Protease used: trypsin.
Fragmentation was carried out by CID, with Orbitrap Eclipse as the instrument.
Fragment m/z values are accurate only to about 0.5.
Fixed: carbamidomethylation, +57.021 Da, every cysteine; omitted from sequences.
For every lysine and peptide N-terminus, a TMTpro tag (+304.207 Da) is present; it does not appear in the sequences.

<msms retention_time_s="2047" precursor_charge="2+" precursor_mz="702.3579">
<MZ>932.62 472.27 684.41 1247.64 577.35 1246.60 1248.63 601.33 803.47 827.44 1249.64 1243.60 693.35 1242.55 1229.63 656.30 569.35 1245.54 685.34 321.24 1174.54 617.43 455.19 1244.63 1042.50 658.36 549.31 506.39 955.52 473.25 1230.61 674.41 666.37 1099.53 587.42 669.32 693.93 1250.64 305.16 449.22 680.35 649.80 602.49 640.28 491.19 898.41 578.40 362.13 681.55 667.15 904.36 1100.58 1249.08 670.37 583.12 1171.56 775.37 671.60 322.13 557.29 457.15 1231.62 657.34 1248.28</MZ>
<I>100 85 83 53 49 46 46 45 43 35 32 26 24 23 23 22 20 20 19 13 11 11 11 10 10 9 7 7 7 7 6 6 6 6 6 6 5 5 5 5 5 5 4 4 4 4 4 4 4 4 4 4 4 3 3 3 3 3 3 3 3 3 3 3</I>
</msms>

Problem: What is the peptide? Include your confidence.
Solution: GSGAPEEPAER (0.99)

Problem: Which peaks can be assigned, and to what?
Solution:
ion	m/z
y4	472.27
y5	601.33
y7	827.44
y8	898.41
y9	955.52
y10	1042.50
b1	362.13
b2	449.22
b3	506.39
b4	577.35
b5	674.41
b6	803.47
b7	932.62
b9	1100.58
b10	1229.63
y4-NH3	455.19
b5-H2O	656.30
a4	549.31
p-H2O++	693.35
y4 isotope	473.25
b4 isotope	578.40
y5 isotope	602.49
b5-H2O isotope	657.34
b10 isotope	1230.61

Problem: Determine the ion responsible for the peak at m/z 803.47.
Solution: Peak at m/z 803.47, assigned b6: the first 6 residues (GSGAPE), charge 1+.

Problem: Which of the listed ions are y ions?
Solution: y4, y5, y7, y8, y9 and y10.

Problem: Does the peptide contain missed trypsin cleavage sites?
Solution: Missed sites: 0.

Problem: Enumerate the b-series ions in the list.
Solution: b1, b2, b3, b4, b5, b6, b7, b9 and b10.